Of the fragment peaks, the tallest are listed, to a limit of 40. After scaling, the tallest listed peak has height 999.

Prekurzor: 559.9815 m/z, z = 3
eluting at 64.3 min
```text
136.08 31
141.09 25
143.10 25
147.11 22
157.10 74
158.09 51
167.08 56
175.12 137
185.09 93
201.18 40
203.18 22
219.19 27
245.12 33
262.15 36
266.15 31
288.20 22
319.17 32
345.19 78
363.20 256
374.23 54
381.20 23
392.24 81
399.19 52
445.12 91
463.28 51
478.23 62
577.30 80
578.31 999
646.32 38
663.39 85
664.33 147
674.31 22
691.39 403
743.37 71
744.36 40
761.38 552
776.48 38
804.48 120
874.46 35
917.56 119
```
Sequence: (itraq8)-SADLLLPSVDTSR, probability 0.99
Mods: an iTRAQ 8-plex tag on the N-terminus
Elemental formula: C65[13C]7H124N19[15N]O25
Precursor mass error: -1.5 ppm
Explained intensity: 90%
Bond coverage: 12 of 12
Protein: Ankyrin repeat and sterile alpha motif domain containing 1A (Anks1a, A0A8I6AJG9)
Fragment ions:
y1 +R	175.12
y2 +S	262.15
y3 +T	363.20
y4 +D	478.23
y5 +V	577.30
y6 +S	664.33
y7 +P	761.38
y7 2+	381.20
y8 +L	874.46
b1 +(itraq8)-S	392.24
b2 +A	463.28
b3 +D	578.31
b4 +L	691.39
b5 +L	804.48
b6 +L	917.56
y1-NH3	158.09
y2-NH3	245.12
y3-H2O	345.19
y6-H2O	646.32
y7-H2O	743.37
y7-NH3	744.36
a4	663.39
a5	776.48
PS-CO internal	157.10
PS-H2O internal	167.08
PS internal	185.09
PSVD internal	399.19

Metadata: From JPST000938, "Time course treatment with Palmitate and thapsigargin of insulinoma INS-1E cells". Sample organism: Rattus rattus. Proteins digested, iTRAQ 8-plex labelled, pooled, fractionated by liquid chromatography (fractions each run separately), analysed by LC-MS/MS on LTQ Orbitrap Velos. For digestion, trypsin was used. MS/MS on LTQ Orbitrap Velos, fragmentation by HCD.